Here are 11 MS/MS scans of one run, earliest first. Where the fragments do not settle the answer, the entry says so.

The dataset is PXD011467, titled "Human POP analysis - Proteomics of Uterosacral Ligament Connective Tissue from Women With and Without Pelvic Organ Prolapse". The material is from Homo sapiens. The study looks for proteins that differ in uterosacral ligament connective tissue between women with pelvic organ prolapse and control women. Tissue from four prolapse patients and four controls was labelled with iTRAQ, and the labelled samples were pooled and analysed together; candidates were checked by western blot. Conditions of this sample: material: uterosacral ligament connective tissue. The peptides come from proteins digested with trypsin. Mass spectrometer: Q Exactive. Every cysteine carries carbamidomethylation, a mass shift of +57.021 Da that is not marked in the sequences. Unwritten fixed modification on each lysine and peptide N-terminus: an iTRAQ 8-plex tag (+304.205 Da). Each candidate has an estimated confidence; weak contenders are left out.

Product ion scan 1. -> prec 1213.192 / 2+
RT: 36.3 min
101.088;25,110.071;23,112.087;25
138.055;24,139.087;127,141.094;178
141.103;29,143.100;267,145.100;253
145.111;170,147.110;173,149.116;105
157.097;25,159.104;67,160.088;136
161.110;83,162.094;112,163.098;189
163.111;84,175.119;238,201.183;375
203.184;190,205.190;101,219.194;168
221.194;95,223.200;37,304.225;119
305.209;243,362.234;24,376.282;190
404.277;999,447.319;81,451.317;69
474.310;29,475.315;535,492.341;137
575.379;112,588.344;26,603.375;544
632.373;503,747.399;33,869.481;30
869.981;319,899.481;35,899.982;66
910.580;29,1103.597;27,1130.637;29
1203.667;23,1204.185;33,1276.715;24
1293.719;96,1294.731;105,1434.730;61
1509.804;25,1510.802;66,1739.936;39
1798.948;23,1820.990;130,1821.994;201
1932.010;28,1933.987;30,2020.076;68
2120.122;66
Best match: VAQPTITDNKDGTVTVR at M+2
Confidence: 0.99
Protein's organism: Homo sapiens; Observed mass: 2424.369 Da (M+2 peak)
Peak labels: 112.087: Imm-R-17, 175.119: y1, 305.209: intact tag, 376.282: a1, 404.277: b1, 447.319: a2, 474.310: y4, 475.315: b2, 575.379: a3, 603.375: b3, 632.373: y6, 747.399: y7, 1130.637: b8, 1203.667: precursor-17^2, 1276.715: y9-17, 1293.719: y9, 1294.731: y9 iso1, 1509.804: y11, 1510.802: y11 iso1, 1820.990: y14, 1821.994: y14 iso1, 1932.010: y15-17, 2020.076: y16

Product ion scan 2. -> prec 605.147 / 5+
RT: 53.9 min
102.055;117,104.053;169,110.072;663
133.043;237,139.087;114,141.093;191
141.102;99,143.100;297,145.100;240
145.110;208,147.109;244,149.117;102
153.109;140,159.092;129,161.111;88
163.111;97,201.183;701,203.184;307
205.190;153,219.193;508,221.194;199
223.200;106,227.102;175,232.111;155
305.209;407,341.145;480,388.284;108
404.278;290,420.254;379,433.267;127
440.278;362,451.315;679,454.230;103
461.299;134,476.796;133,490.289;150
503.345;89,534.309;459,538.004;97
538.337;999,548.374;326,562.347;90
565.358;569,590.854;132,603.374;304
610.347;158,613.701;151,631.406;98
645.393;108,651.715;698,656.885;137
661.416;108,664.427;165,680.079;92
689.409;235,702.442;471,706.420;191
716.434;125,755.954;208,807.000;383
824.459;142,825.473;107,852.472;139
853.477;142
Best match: QGIVHLDLKPENIMCVNK at M+1
Confidence: 0.90
Other possibilities: QGIVHLDLKPEN[Deamidated]IMCVNK [0.10]
The 1 Da shift has two readings: isotope or deamidation.
Protein's organism: Homo sapiens; Observed mass: 3020.699 Da (M+1 peak)
Peak labels (first sequence): 102.055: Imm-E, 104.053: Imm-M, 110.072: Imm-H, 133.043: Imm-C(cam), 227.102: int(PE), 305.209: intact tag, 341.145: int(PEN), 420.254: b5^2, 433.267: b1, 451.315: y1, 454.230: int(PENI), 476.796: b6^2, 490.289: b2, 534.309: b7^2, 538.337: b9^3, 565.358: y2, 590.854: b8^2, 603.374: b3, 613.701: b11^3, 651.715: b12^3, 661.416: int(DLK), 664.427: y3, 689.409: b13^3, 702.442: b4, 807.000: b9^2, 824.459: y4

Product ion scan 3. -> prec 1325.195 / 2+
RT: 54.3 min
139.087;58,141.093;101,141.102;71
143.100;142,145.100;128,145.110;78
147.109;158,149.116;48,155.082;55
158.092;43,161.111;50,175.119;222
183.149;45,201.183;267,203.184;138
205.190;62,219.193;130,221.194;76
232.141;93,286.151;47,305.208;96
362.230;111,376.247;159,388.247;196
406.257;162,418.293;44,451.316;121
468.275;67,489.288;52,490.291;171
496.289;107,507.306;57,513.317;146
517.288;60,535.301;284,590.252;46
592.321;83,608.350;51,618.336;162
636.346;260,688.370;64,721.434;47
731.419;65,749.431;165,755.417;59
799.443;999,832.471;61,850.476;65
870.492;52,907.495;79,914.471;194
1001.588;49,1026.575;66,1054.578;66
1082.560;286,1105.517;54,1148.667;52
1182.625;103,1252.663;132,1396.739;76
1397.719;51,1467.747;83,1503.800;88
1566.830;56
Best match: TETITGFQVDAVPAN[Deamidated]GQTPIQR at M+1
Confidence: 0.90
Protein's organism: Homo sapiens; Observed mass: 2648.375 Da (M+1 peak)
Peak labels: 158.092: y1-17, 175.119: y1, 286.151: y2-17, 406.257: b1, 496.289: y4-17, 507.306: a2, 513.317: y4, 517.288: b2-18, 535.301: b2, 608.350: a3, 618.336: b3-18, 636.346: b3, 721.434: a4, 731.419: b4-18, 749.431: b4, 799.443: y7, 832.471: b5-18, 850.476: b5, 907.495: b6, 914.471: y8, 1026.575: a7, 1054.578: b7, 1082.560: y10, 1182.625: b8, 1252.663: y12, 1396.739: b10, 1467.747: b11, 1566.830: b12

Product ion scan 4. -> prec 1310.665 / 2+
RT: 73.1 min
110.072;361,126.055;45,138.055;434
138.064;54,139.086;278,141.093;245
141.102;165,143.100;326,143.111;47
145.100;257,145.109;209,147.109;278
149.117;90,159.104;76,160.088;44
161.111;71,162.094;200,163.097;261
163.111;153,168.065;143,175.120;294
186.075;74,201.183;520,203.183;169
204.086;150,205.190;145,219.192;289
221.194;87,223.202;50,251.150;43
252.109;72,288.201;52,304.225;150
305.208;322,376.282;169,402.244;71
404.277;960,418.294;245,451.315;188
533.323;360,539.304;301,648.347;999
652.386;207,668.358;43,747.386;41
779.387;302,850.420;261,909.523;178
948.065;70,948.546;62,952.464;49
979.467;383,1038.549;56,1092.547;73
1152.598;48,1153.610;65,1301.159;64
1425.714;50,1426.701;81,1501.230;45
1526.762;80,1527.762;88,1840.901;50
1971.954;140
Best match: VEDMAELTCLNEASVLHNLR at M+2
Confidence: 0.90
Other possibilities: VEDMAELTCLN[Deamidated]EASVLHNLR at M+1 [0.05]
The 1 Da shift has two readings: isotope or deamidation.
Protein's organism: Homo sapiens; Observed mass: 2619.315 Da (M+2 peak)
Peak labels (first sequence): 110.072: Imm-H, 175.120: y1, 251.150: int(LH), 252.109: int(HN), 288.201: y2, 376.282: a1, 402.244: y3, 404.277: b1, 533.323: b2, 539.304: y4, 648.347: b3, 652.386: y5, 779.387: b4, 850.420: b5, 909.523: y8, 979.467: b6, 1038.549: y9, 1092.547: b7, 1152.598: y10, 1153.610: y10 iso1, 1301.159: precursor-17^2, 1425.714: y12, 1526.762: y13, 1527.762: y13 iso1

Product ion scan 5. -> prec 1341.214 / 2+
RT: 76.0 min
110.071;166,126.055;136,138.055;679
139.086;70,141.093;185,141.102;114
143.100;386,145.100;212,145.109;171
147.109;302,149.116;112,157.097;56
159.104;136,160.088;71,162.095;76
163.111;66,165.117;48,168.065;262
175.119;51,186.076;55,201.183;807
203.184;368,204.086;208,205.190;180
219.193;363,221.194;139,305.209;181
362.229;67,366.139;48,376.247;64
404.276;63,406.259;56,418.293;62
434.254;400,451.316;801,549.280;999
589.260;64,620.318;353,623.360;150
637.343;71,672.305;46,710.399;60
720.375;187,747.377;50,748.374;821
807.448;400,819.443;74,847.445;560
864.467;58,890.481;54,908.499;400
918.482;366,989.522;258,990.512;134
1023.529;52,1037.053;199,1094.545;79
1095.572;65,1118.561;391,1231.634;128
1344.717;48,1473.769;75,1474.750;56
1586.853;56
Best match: EDAQVAAEILEIADTPSGDK at M+1
Confidence: 0.99
Protein's organism: Homo sapiens; Observed mass: 2680.413 Da (M+1 peak)
Peak labels: 406.259: a1, 434.254: b1, 451.316: y1, 549.280: b2, 620.318: b3, 623.360: y3, 710.399: y4, 748.374: b4, 807.448: y5, 847.445: b5, 890.481: y6-18, 908.499: y6, 918.482: b6, 989.522: b7, 1023.529: y7, 1118.561: b8, 1231.634: b9, 1344.717: b10, 1473.769: b11, 1586.853: b12

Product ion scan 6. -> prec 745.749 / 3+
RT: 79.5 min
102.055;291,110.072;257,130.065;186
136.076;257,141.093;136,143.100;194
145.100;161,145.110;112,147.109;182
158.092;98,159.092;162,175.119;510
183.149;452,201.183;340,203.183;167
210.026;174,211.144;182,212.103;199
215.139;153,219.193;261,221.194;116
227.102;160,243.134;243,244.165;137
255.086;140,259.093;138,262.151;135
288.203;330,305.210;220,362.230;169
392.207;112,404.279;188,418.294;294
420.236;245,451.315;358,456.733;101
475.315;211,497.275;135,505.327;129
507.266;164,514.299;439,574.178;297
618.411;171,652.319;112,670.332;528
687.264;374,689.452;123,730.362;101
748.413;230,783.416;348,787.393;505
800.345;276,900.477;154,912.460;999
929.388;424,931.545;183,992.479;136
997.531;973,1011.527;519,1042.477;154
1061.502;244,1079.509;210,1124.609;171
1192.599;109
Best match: DSYIEVLLPLGSEPELR at M+1
Confidence: 0.99
Protein's organism: Homo sapiens; Observed mass: 2234.225 Da (M+1 peak)
Peak labels: 102.055: Imm-E, 136.076: Imm-Y, 158.092: y1-17, 175.119: y1, 183.149: int(LP-28), 211.144: int(LP), 215.139: int(IE-28), 227.102: int(EP), 243.134: int(IE), 288.203: y2, 305.210: intact tag, 420.236: b1, 497.275: y4-17, 507.266: b2, 514.299: y4, 652.319: b3-18, 670.332: b3, 730.362: y6, 783.416: b4, 787.393: y7, 900.477: y8, 912.460: b5, 997.531: y9, 1011.527: b6, 1124.609: b7

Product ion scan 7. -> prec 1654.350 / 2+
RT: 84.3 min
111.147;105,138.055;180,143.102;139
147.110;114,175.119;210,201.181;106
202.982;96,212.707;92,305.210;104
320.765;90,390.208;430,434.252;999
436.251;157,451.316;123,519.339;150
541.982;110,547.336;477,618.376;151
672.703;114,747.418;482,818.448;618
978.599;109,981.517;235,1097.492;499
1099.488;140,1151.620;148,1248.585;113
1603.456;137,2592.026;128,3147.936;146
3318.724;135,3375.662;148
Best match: EIAEAYLGYPVTNAVITVPAYFNDSQR at M+2
Confidence: 0.85
Other possibilities: EIAEAYLGYPVTN[Deamidated]AVITVPAYFNDSQR at M+1 [0.05]
The 1 Da shift has two readings: isotope or deamidation.
Protein's organism: Homo sapiens; Observed mass: 3306.685 Da (M+2 peak)
Peak labels (first sequence): 175.119: y1, 305.210: intact tag, 390.208: y3, 434.252: b1, 519.339: a2, 547.336: b2, 618.376: b3, 747.418: b4, 818.448: b5, 981.517: b6, 1097.492: y9, 1151.620: b8

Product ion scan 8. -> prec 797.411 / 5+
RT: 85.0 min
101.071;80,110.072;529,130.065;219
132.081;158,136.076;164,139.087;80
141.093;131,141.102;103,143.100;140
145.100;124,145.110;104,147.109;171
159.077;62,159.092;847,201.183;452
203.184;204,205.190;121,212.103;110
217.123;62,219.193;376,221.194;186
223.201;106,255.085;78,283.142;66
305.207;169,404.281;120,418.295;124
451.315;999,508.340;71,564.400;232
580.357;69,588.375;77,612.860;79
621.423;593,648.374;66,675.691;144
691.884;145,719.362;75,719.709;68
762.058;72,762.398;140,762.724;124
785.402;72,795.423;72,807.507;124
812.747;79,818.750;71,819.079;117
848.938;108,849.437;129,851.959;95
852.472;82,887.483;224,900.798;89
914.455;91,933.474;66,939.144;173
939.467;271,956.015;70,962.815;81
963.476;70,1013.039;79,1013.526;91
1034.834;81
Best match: NLSQILSDREEIAHNMQSTLDDATDAWGIK at M+3
Confidence: 0.85
Other possibilities: NLSQILSDREEIAHN[Deamidated]MQSTLDDATDAWGIK at M+2 [0.10]
The 1 Da shift has two readings: isotope or deamidation.
Protein's organism: Homo sapiens; Observed mass: 3982.019 Da (M+3 peak)
Peak labels (first sequence): 101.071: Imm-Q, 110.072: Imm-H, 159.092: Imm-W, 451.315: y1, 564.400: y2, 621.423: y3, 675.691: b15^3, 719.362: b16^3, 762.058: b17^3, 762.398: b17^3 iso1, 795.423: b11^2, 807.507: y4, 848.938: y13^2, 849.437: y13^2 iso1, 851.959: b12^2, 887.483: b13^2, 900.798: b21^3, 939.144: b22^3, 956.015: b14^2, 962.815: b23^3, 1013.039: b15^2, 1034.834: b25^3

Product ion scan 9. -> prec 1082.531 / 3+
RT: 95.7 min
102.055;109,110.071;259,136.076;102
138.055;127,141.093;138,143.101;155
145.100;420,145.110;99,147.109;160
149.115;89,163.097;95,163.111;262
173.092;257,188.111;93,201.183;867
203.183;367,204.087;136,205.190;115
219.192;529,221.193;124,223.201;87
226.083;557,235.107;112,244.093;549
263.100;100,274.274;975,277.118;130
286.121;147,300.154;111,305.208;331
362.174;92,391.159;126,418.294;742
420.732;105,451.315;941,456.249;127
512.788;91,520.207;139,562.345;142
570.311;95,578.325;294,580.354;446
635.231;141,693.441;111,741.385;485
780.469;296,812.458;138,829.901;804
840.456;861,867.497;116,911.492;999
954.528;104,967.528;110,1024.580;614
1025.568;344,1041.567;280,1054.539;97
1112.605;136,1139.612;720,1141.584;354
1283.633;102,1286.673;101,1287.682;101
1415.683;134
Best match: LCYVALDFEQEMATAASSSSLEKS
Confidence: 0.90
Observed mass: 3244.571 Da; Peptide ends: one end was not made by the enzyme
Peak labels: 102.055: Imm-E, 136.076: Imm-Y, 300.154: int(ALD), 418.294: b1, 578.325: b2, 741.385: b3, 780.469: y4, 812.458: a4, 840.456: b4, 867.497: y5, 911.492: b5, 954.528: y6, 1024.580: b6, 1041.567: y7, 1139.612: b7, 1286.673: b8, 1287.682: b8 iso1, 1415.683: b9

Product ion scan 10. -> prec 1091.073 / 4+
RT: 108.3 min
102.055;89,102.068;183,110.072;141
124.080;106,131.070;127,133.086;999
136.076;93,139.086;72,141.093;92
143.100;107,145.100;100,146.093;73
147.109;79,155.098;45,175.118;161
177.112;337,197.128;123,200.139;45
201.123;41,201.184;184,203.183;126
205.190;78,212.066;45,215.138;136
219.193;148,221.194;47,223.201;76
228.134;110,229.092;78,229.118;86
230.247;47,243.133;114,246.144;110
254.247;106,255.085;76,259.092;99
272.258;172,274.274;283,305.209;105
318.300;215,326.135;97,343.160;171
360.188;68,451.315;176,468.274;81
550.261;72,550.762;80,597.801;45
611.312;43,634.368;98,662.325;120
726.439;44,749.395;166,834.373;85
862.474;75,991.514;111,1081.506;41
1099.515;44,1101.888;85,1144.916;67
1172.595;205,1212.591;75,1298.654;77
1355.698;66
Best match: TIDDLEETLASAKEENVEIHQTLDQTLLELNNL at M+1
Confidence: 0.35
Other possibilities: TIDDLEETLASAKEEN[Deamidated]VEIHQTLDQTLLELNNL [0.20]; TIDDLEETLASAKEENVEIHQ[Deamidated]TLDQTLLELNNL [0.10]; TIDDLEETLASAKEENVEIHQTLDQ[Deamidated]TLLELNNL [0.10]
Observed mass: 4360.263 Da (M+1 peak)
Peak labels (first sequence): 102.055: Imm-E, 110.072: Imm-H, 228.134: y2-18, 229.118: y2-17, 246.144: y2, 305.209: intact tag, 343.160: y3-17, 360.188: y3, 634.368: b3, 749.395: b4, 862.474: b5, 991.514: b6, 1101.888: b24^3, 1172.595: y10, 1298.654: b18^2

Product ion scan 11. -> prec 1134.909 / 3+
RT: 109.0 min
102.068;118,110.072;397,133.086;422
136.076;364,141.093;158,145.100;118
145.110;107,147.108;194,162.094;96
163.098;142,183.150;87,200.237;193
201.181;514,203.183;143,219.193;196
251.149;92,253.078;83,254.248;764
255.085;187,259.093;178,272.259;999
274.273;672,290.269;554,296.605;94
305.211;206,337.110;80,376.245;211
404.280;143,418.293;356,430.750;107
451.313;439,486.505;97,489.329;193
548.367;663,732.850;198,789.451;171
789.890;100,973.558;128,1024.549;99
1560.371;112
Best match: AIHYALNCCGLAGGVEQFISDICPK at M+1
Confidence: 0.80
Other possibilities: AIHYALNCCGLAGGVEQ[Deamidated]FISDICPK [0.05]
The 1 Da shift has two readings: isotope or deamidation.
Protein's organism: Homo sapiens; Observed mass: 3401.705 Da (M+1 peak)
Peak labels (first sequence): 110.072: Imm-H, 136.076: Imm-Y, 305.211: intact tag, 376.245: b1, 430.750: b5^2, 451.313: y1, 489.329: b2, 548.367: y2, 732.850: b10^2, 789.451: b4, 973.558: b6